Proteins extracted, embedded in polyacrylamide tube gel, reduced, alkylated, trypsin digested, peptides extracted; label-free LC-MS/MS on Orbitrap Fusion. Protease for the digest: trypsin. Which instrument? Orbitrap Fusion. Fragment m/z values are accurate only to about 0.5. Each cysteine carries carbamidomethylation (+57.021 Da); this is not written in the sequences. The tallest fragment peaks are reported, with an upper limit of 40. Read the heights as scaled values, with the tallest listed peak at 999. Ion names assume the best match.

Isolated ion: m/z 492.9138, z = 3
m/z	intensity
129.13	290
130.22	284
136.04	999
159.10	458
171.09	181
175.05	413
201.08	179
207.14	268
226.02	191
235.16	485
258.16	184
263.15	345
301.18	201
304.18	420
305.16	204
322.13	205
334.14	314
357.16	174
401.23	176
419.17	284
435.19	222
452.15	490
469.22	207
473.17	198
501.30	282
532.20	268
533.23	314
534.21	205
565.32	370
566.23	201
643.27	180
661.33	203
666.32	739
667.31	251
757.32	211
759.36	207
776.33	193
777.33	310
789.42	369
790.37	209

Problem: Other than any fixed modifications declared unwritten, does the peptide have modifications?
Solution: None.

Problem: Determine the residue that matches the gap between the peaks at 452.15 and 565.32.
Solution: The gap equals 113.17 and corresponds to leucine or isoleucine (L/I), which has a residue mass of 113.08.

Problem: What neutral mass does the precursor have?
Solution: Computed: 1475.720 Da. Method: (m/z − 1.00728) × 3.

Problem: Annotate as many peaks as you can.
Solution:
175.05	y(1) +R
452.15	y(3) +NY
565.32	y(4) +I
666.32	y(5) +T
263.15	b(2) +VY
334.14	b(3) +A
435.19	y(3)-NH3
776.33	y(6)-H2O
235.16	a(2)
469.22	a(4)
136.04	imm Y
159.10	imm W
667.31	y(5) M+1

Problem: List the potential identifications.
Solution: VYAYWQTINYR (confident)

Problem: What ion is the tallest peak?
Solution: The peak at m/z 136.04 is the ion imm Y, which here means the immonium ion of tyrosine.